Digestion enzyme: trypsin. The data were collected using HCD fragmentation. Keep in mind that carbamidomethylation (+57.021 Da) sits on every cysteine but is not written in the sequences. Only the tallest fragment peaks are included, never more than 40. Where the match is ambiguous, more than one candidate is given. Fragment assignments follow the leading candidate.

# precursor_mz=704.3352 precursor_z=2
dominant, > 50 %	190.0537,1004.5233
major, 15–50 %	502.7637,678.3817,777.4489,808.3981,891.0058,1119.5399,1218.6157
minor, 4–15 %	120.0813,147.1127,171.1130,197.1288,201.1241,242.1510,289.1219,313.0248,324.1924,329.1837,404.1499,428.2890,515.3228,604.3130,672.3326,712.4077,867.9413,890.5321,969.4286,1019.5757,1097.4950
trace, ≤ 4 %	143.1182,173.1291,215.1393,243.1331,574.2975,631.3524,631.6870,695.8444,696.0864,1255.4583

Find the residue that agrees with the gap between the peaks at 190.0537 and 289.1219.
The gap equals 99.0682 and corresponds to valine (V), which has a residue mass of 99.0684.

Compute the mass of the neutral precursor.
The calculation (m/z − 1.00728) × 2 returns 1406.656 Da.

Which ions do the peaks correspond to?
immonium F 120.0813, y(1) 147.1127, b(1) 190.0537, int(PV) 197.1288, b(2) 289.1219, b(3) 404.1499, y(9)++ 502.7637, y(5) 604.3130, parent-CH4SO++ 672.3326, y(7) 808.3981, y(9) 1004.5233, y(10) 1119.5399, y(11) 1218.6157

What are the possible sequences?
(ac)-M(ox)VDPVGFAEAWK (prob. 99%)